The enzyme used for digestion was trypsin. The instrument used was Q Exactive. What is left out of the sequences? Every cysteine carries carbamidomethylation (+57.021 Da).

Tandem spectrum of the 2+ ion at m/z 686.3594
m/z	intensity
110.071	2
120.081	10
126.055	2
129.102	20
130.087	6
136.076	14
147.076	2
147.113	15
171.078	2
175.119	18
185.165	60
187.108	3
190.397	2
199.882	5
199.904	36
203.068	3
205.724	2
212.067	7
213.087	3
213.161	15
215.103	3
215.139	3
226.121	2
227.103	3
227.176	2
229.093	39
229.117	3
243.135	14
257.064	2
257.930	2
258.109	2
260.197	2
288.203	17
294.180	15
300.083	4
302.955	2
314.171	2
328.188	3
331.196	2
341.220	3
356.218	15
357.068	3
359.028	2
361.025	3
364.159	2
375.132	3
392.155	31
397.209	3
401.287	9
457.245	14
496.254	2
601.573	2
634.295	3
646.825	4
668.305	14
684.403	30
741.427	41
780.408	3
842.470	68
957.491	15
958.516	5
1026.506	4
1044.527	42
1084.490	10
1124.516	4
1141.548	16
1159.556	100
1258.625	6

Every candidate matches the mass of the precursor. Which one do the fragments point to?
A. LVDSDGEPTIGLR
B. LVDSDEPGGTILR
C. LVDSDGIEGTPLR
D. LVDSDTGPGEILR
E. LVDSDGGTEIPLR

D, which is LVDSDTGPGEILR. The b and y ion matches total 9 for A, 10 for B, 9 for C, 12 for D and 9 for E.

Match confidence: 0.99
Fragment matches: 175.119 is y(1), 185.165 is a(2), 187.108 is int VD-CO, 203.068 is int DS, 213.161 is b(2), 215.103 is int VD, 215.139 is int EI-CO, 227.176 is int IL, 243.135 is int EI, 288.203 is y(2), 328.188 is b(3), 356.218 is int EIL, 397.209 is b(4)-H2O, 401.287 is y(3), 684.403 is y(6), 741.427 is y(7), 842.470 is y(8), 957.491 is y(9), 1026.506 is y(10)-H2O, 1044.527 is y(10), 1141.548 is y(11)-H2O, 1159.556 is y(11), 1258.625 is y(12)